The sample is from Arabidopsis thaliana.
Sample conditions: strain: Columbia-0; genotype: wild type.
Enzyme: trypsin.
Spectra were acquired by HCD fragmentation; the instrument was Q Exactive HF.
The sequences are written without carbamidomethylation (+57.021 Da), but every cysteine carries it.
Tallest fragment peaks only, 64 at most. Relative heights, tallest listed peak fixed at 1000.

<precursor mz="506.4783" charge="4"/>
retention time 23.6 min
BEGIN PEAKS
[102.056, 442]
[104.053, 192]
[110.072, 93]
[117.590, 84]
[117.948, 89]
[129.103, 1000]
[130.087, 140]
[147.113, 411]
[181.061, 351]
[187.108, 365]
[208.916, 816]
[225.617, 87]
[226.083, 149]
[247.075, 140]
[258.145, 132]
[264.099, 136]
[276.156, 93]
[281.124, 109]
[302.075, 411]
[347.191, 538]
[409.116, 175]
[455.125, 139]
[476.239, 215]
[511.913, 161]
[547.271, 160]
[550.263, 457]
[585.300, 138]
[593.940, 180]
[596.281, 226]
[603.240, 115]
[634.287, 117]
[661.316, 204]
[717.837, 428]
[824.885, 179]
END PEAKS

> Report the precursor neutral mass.
Mass (neutral) 2021.884 Da, computed as (m/z − 1.00728) × 4.

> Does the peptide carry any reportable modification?
No reportable modification.

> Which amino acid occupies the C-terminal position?
That is lysine (K).

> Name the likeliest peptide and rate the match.
1) ENMDVDKDGKTENAEAEK	99%

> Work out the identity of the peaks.
y_1 (147.113); y_2 (276.156); y_3 (347.191); y_4 (476.239); y_5 (547.271); y_6 (661.316); y_11++ (596.281); y_13++ (717.837); y_14+++ (511.913); y_15++ (824.885); y_15+++ (550.263); y_16+++ (593.940); y_1-H2O (129.103); y_1-NH3 (130.087); y_2-H2O (258.145); b_2-H2O (226.083); a_1 (102.056); int. MD (247.075); imm M (104.053)

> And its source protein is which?
Methyl-CpG-binding domain-containing protein 10 (MBD10, Q9XI36), residues 124 to 141; it is shared, with other genes numbering 3.

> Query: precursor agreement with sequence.
m/z (calc) = 506.4785; error = -0.3 ppm.

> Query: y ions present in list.
y1, y2, y3, y4, y5, y6, y11, y13, y14, y15 and y16.

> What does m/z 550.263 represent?
m/z 550.263 is due to y_15+++, that is, the last 15 residues (DVDKDGKTENAEAEK), charge 3+.